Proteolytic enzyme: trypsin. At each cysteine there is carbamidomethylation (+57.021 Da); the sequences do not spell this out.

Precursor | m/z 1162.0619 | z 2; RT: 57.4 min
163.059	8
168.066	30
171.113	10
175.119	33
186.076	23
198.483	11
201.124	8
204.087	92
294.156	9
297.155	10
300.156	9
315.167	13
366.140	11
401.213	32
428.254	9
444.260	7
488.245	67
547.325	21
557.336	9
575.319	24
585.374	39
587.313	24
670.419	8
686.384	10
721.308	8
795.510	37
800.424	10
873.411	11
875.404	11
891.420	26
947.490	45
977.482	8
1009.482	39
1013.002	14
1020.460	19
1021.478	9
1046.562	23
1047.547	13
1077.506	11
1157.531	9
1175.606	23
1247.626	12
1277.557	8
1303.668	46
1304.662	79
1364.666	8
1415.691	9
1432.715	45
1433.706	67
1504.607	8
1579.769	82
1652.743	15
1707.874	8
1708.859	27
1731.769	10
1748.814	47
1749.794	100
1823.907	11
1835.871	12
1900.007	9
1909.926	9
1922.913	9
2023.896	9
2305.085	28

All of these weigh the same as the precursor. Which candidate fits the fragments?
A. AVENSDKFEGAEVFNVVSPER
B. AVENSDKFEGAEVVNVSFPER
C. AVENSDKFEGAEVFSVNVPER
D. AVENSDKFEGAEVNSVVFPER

A (AVENSDKFEGAEVFNVVSPER). Looking at matched b and y ions, we get 21 for A, 16 for B, 17 for C and 16 for D.

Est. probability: 99%
Identified fragments:
mz,ion
175.119,y1
401.213,y3
488.245,y4
587.313,y5
686.384,y6
800.424,y7
947.490,y8
1046.562,y9
1175.606,y10
1303.668,y12
1432.715,y13
1579.769,y14
1707.874,y15
1909.926,y17
171.113,b2
300.156,b3
891.420,b8
1020.460,b9
1277.557,b12
1835.871,b17
1922.913,b18
1415.691,y13-NH3
873.411,b8-H2O